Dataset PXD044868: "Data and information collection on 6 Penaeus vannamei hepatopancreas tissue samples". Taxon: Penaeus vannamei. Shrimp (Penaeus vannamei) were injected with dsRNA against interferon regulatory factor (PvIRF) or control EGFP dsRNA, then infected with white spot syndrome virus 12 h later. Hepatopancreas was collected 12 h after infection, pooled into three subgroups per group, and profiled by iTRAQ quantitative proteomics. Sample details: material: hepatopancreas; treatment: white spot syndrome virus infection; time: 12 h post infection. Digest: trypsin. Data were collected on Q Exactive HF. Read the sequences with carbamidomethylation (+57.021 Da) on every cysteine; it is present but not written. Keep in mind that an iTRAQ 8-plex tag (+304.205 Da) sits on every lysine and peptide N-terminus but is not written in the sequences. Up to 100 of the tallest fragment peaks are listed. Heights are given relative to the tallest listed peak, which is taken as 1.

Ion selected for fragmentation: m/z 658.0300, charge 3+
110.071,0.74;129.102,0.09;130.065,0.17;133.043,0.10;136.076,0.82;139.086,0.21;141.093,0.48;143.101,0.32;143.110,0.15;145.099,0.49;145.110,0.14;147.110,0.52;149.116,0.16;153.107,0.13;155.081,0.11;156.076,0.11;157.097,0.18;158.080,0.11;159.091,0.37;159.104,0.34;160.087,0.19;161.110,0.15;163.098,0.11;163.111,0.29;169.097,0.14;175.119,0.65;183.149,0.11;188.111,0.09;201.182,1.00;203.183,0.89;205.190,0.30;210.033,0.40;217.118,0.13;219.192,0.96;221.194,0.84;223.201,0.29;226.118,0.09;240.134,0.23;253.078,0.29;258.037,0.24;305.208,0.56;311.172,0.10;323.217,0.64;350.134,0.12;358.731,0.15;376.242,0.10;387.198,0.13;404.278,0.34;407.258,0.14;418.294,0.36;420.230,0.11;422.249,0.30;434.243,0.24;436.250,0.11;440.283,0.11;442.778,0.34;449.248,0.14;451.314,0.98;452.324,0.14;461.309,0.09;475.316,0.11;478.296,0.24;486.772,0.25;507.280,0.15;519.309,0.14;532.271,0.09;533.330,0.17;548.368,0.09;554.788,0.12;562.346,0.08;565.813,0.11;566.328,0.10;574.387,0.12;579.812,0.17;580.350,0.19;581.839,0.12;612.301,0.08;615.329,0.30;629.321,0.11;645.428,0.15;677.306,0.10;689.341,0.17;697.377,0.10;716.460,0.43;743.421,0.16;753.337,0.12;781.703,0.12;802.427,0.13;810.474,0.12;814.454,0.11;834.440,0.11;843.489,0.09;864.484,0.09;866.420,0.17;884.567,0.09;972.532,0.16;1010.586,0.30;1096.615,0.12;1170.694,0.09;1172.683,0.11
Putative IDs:
1. RPGLDEWAYEK, probability 0.99
Modifications: only the fixed ones
Theoretical neutral mass: 1971.0675 Da
Matched intensity: 19%
Bond coverage: 7 of 10
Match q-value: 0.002
From protein: chitinase (C7M84_002809, A0A423TPU3)
Protein's organism: Penaeus vannamei
Fragment ions:
mz,ion
136.076,immonium Y
159.091,immonium W
305.208,tag ion
422.249,b(5)^2
451.314,y(1)
461.309,b(1)
486.772,b(6)^2
562.346,y(2)-18
579.812,b(7)^2
580.350,y(2)
615.329,b(8)^2
743.421,y(3)
814.454,y(4)
843.489,b(5)
972.532,b(6)